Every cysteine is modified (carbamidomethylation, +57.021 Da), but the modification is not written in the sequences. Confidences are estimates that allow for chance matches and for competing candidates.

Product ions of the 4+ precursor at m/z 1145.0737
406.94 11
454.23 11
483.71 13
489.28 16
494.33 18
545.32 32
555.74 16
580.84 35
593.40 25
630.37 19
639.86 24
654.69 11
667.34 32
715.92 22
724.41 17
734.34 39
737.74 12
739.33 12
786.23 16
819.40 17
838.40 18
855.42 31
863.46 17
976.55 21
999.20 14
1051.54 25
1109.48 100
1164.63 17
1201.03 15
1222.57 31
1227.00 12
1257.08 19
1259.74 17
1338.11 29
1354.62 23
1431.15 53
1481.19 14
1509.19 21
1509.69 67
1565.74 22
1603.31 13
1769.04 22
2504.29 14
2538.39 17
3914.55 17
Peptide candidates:
- STPLDQNVPVLLAVLGVWYINFFQAETHAMLPYDQYMHR (confidence 0.90)
Modified residues: none; Chemical formula: C213H314N52O57S2; Error: -1.2 ppm; Matched intensity: 51%; Bonds covered: 10 of 38; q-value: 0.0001; Taxon: Sparus aurata; Stretches of unproven order: S1-V8, P9-V10, L12-V14, G16-V17, Y19-M30, P32-D34, Q35-R39
Interpreted peaks: 1109.48 is y8, 1509.69 is y24^2+i, 1431.15 is y22^2, 734.34 is y5, 667.34 is int(PLDQNV), 1222.57 is y9, 855.42 is b8, 1338.11 is y21^2, 1051.54 is b10, 593.40 is int(PVLLAV), 1565.74 is y25^2, 1509.19 is y24^2, 494.33 is int(PVLLA), 1164.63 is b11, 739.33 is b7-NH3, 454.23 is int(PLDQ)

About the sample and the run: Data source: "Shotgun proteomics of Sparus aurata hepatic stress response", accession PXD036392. Organism: Sparus aurata. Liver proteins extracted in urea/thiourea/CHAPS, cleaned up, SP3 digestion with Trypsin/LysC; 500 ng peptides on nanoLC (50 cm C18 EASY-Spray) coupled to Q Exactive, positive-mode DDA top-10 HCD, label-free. The sample: material: liver; trial: overcrowding; time: 54 days. Proteolytic enzyme: trypsin. MS used: Q Exactive.